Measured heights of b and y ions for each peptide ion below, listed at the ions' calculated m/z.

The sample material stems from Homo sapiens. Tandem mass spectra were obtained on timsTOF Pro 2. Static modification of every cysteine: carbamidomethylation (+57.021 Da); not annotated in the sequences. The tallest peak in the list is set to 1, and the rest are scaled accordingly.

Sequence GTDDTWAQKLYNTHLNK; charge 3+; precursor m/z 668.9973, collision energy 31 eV
374.240 <0.40> = y3;
490.178 <0.36> = b5;
565.819 <0.42> = y9++;
629.849 <0.88> = y10++;
665.367 <0.50> = y11++;
726.389 <0.34> = y6;
808.931 <0.42> = y13++;
866.444 <0.29> = y14++;
889.453 <0.58> = y7;
923.958 <1.00> = y15++;
1002.537 <0.45> = y8;
1258.690 <0.06> = y10;
1329.727 <0.18> = y11

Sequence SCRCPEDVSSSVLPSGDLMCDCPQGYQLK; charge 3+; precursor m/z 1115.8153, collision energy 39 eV
331.131 <0.81> = b5++;
388.255 <0.38> = y3;
502.700 <0.26> = b8++;
546.216 <0.27> = b9++;
551.319 <0.21> = y4;
564.202 <0.46> = b4;
589.732 <0.28> = b10++;
608.340 <0.48> = y5;
633.248 <0.40> = b11++;
634.774 <0.64> = y10++;
682.782 <0.49> = b12++;
700.294 <0.48> = y11++;
739.324 <1.00> = b13++;
756.836 <0.25> = y12++;
787.851 <0.22> = b14++;
790.297 <0.36> = b6;
814.349 <0.39> = y13++;
831.367 <0.47> = b15++;
833.452 <0.69> = y7;
842.860 <0.39> = y14++;
859.877 <0.32> = b16++;
905.324 <0.47> = b7;
917.391 <0.44> = b17++;
934.902 <0.26> = y16++;
973.933 <0.37> = b18++;
991.444 <0.53> = y17++;
993.482 <0.16> = y8;
1004.392 <0.15> = b8;
1039.453 <0.11> = b19++;
1040.979 <0.31> = y18++;
1084.495 <0.36> = y19++;
1091.424 <0.12> = b9;
1108.509 <0.21> = y9;
1119.468 <0.31> = b20++;
1128.011 <0.27> = y20++;
1171.527 <0.20> = y21++;
1176.982 <0.31> = b21++;
1178.457 <0.29> = b10;
1256.997 <0.29> = b22++;
1268.540 <0.39> = y10;
1305.524 <0.06> = b23++;
1364.557 <0.30> = b12;
1369.553 <0.24> = b24++;
1398.063 <0.23> = b25++;
1399.580 <0.27> = y11;
1477.641 <0.27> = b13;
1479.595 <0.21> = b26++;
1512.664 <0.26> = y12

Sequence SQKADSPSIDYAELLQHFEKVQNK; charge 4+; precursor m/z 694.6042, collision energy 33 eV
389.214 <0.38> = y3;
446.748 <0.09> = y7++;
515.246 <0.44> = b10++;
530.257 <0.48> = b5;
617.289 <0.21> = b6;
635.849 <1.00> = y10++;
692.391 <0.45> = y11++;
714.342 <0.62> = b7;
756.912 <0.47> = y12++;
801.374 <0.06> = b8;
873.962 <0.53> = y14++;
892.489 <0.35> = y7;
914.458 <0.42> = b9;
931.476 <0.43> = y15++;
1029.485 <0.54> = b10;
1029.548 <0.30> = y8;
1031.534 <0.53> = y17++